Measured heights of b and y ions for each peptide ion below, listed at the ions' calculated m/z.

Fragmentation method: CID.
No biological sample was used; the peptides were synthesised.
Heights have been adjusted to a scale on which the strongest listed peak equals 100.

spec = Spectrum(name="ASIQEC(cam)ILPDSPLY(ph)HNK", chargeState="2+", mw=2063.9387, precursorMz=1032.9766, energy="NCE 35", ions=[(398.2146, 2, "y3"), (527.2237, 1, "y8 2+"), (529.2617, 1, "b5"), (641.2443, 3, "y4"), (689.2923, 2, "b6"), (754.3284, 1, "y5"), (768.8495, 1, "y12 2+"), (802.3763, 8, "b7"), (833.3707, 3, "y13 2+"), (851.3811, 10, "y6"), (897.4000, 20, "y14 2+"), (902.9024, 2, "b15 2+"), (915.4604, 16, "b8"), (938.4131, 40, "y7"), (953.9421, 6, "y15 2+"), (959.9239, 3, "b16 2+"), (997.4581, 2, "y16 2+"), (1012.5132, 1, "b9"), (1053.4401, 6, "y8"), (1127.5402, 6, "b10"), (1150.4929, 100, "y9"), (1214.5721, 3, "b11"), (1263.5769, 27, "y10"), (1376.6610, 5, "y11"), (1424.7090, 1, "b13"), (1536.6917, 4, "y12"), (1665.7343, 1, "y13"), (1667.7386, 2, "b14"), (1804.7976, 2, "b15")])

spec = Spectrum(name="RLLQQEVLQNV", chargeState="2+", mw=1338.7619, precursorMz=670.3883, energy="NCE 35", ions=[(232.1292, 26, "y2"), (270.1924, 5, "b2"), (360.1878, 24, "y3"), (383.2765, 24, "b3"), (384.7218, 2, "b6 2+"), (434.2560, 5, "b7 2+"), (473.2718, 39, "y4"), (490.7980, 18, "b8 2+"), (511.3351, 12, "b4"), (554.8273, 45, "b9 2+"), (572.3402, 8, "y5"), (611.8488, 100, "b10 2+"), (639.3937, 24, "b5"), (701.3828, 5, "y6"), (768.4363, 18, "b6"), (829.4414, 6, "y7"), (867.5047, 95, "b7"), (957.5000, 8, "y8"), (980.5887, 88, "b8"), (1070.5841, 3, "y9"), (1108.6473, 85, "b9")])

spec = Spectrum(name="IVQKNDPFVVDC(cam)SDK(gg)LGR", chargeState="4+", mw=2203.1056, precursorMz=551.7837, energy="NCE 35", ions=[(213.1598, 8, "b2"), (232.1404, 4, "y2"), (294.1848, 2, "y4 2+"), (341.2183, 4, "b3"), (345.2245, 3, "y3"), (349.6952, 5, "b6 2+"), (351.6983, 1, "y5 2+"), (388.5206, 2, "y9 3+"), (395.2143, 2, "y6 2+"), (398.2216, 6, "b7 2+"), (421.5434, 8, "y10 3+"), (469.3133, 3, "b4"), (470.5663, 2, "y11 3+"), (471.7558, 25, "b8 2+"), (475.2296, 12, "y7 2+"), (502.9172, 35, "y12 3+"), (521.2900, 21, "b9 2+"), (532.7431, 26, "y8 2+"), (541.2595, 2, "y13 3+"), (570.8242, 2, "b10 2+"), (582.2773, 61, "y9 2+"), (583.3562, 8, "b5"), (587.3624, 4, "y4"), (620.6367, 2, "b15 3+"), (621.9721, 14, "y15 3+"), (628.3377, 3, "b11 2+"), (631.8115, 58, "y10 2+"), (664.6583, 100, "y16 3+"), (677.3386, 1, "b17 3+"), (698.3832, 30, "b6"), (702.3893, 4, "y5"), (705.3457, 13, "y11 2+"), (708.3530, 2, "b12 2+"), (751.8690, 1, "b13 2+"), (753.8721, 13, "y12 2+"), (789.4213, 2, "y6"), (795.4359, 3, "b7"), (809.3825, 1, "b14 2+"), (868.4070, 1, "y14 2+"), (932.4545, 1, "y15 2+"), (942.5043, 5, "b8"), (1064.4789, 1, "y8")])

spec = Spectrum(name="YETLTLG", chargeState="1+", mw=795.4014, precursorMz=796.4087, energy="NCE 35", ions=[(293.1132, 4, "b2"), (394.1609, 8, "b3"), (403.2551, 1, "y4"), (504.3028, 7, "y5"), (507.2449, 10, "b4"), (608.2926, 31, "b5"), (721.3767, 100, "b6")])

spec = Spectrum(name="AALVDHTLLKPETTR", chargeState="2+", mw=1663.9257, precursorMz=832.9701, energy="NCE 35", ions=[(256.1656, 3, "b3"), (355.2340, 1, "b4"), (377.2143, 10, "y3"), (470.2609, 3, "b5"), (506.2569, 2, "y4"), (529.8138, 2, "y9 2+"), (580.3453, 4, "b11 2+"), (598.3433, 65, "y10 2+"), (603.3097, 100, "y5"), (607.3198, 12, "b6"), (655.8568, 16, "y11 2+"), (705.3910, 18, "y12 2+"), (708.3675, 18, "b7"), (731.4046, 54, "y6"), (745.9143, 1, "b14 2+"), (761.9330, 16, "y13 2+"), (797.4516, 3, "y14 2+"), (821.4516, 16, "b8"), (844.4887, 38, "y7"), (934.5356, 47, "b9"), (957.5728, 47, "y8"), (1058.6205, 39, "y9"), (1062.6306, 28, "b10"), (1195.6793, 21, "y10"), (1288.7260, 6, "b12"), (1310.7063, 19, "y11"), (1409.7747, 3, "y12"), (1490.8213, 3, "b14")])

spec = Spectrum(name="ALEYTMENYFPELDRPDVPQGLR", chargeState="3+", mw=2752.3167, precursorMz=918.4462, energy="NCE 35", ions=[(314.1711, 3, "b3"), (477.2344, 3, "b4"), (519.2961, 4, "y9 2+"), (570.3358, 3, "y5"), (576.8096, 6, "y10 2+"), (578.2820, 5, "b5"), (633.3517, 6, "y11 2+"), (669.4042, 10, "y6"), (697.8730, 1, "y12 2+"), (709.3225, 5, "b6"), (746.3994, 100, "y13 2+"), (819.9335, 76, "y14 2+"), (838.3651, 6, "b7"), (881.4839, 6, "y8"), (901.4652, 30, "y15 2+"), (952.4081, 3, "b8"), (958.4867, 49, "y16 2+"), (1023.0080, 64, "y17 2+"), (1037.5851, 2, "y9"), (1042.9672, 1, "b17 2+"), (1088.5282, 64, "y18 2+"), (1092.5013, 1, "b18 2+"), (1115.4714, 12, "b9"), (1139.0520, 66, "y19 2+"), (1220.5837, 46, "y20 2+"), (1262.5398, 12, "b10"), (1285.1050, 15, "y21 2+"), (1290.1097, 1, "b22 2+")])

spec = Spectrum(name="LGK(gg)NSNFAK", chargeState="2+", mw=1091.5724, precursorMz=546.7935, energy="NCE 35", ions=[(218.1499, 8, "y2"), (365.2183, 8, "y3"), (413.2507, 33, "b3"), (461.7407, 76, "y7 2+"), (479.2613, 7, "y4"), (490.2514, 100, "y8 2+"), (527.2936, 7, "b4"), (566.2933, 18, "y5"), (614.3256, 3, "b5"), (680.3362, 49, "y6"), (728.3686, 4, "b6"), (875.4370, 10, "b7"), (922.4741, 4, "y7"), (946.4741, 14, "b8"), (979.4955, 7, "y8")])

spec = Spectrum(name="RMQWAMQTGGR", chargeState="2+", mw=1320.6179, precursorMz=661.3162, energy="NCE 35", ions=[(232.1404, 3, "y2"), (259.6377, 1, "y5 2+"), (288.1489, 9, "b2"), (289.1619, 13, "y3"), (325.1580, 2, "y6 2+"), (337.1656, 3, "b5 2+"), (360.6765, 2, "y7 2+"), (390.2096, 16, "y4"), (402.6858, 1, "b6 2+"), (416.2075, 19, "b3"), (453.7162, 3, "y8 2+"), (466.7151, 5, "b7 2+"), (517.2390, 8, "b8 2+"), (518.2681, 14, "y5"), (545.7497, 5, "b9 2+"), (574.2604, 25, "b10 2+"), (583.2657, 5, "y10 2+"), (602.2867, 44, "b4"), (649.3086, 24, "y6"), (673.3239, 48, "b5"), (720.3458, 44, "y7"), (804.3644, 68, "b6"), (906.4250, 47, "y8"), (932.4229, 74, "b7"), (1033.4706, 36, "b8"), (1034.4836, 69, "y9"), (1090.4921, 22, "b9"), (1147.5135, 52, "b10"), (1165.5242, 100, "y10")])

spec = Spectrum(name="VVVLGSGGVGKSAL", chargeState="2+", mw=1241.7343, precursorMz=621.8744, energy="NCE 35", ions=[(199.1441, 7, "b2"), (290.1711, 7, "y3"), (298.2125, 10, "b3"), (411.2966, 13, "b4"), (418.2660, 7, "y4"), (468.3181, 13, "b5"), (475.2875, 27, "y5"), (477.2926, 17, "b11 2+"), (520.8086, 43, "b12 2+"), (522.8060, 17, "y12 2+"), (555.3501, 10, "b6"), (556.3271, 100, "b13 2+"), (572.3402, 10, "y13 2+"), (574.3559, 7, "y6"), (612.3715, 43, "b7"), (631.3774, 7, "y7"), (669.3930, 7, "b8"), (688.3988, 10, "y8"), (768.4614, 23, "b9"), (775.4308, 10, "y9"), (825.4828, 10, "b10"), (832.4523, 30, "y10"), (945.5364, 13, "y11"), (953.5778, 33, "b11"), (1040.6099, 27, "b12"), (1044.6047, 7, "y12"), (1111.6470, 23, "b13")])

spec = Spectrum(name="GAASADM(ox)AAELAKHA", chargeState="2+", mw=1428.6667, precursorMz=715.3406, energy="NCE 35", ions=[(227.1139, 75, "y2"), (355.2088, 50, "y3"), (426.2459, 50, "y4"), (473.1991, 25, "b6"), (479.2448, 12, "y9 2+"), (536.7582, 12, "y10 2+"), (539.3300, 88, "y5"), (602.2874, 12, "b13 2+"), (615.7928, 100, "y12 2+"), (620.2344, 38, "b7"), (651.3113, 88, "y13 2+"), (668.3726, 62, "y6"), (670.8168, 100, "b14 2+"), (691.2715, 38, "b8"), (739.4097, 50, "y7"), (762.3087, 25, "b9"), (810.4468, 75, "y8"), (891.3513, 50, "b10"), (957.4822, 100, "y9"), (1004.4354, 50, "b11"), (1072.5092, 50, "y10"), (1075.4724, 75, "b12"), (1203.5674, 38, "b13")])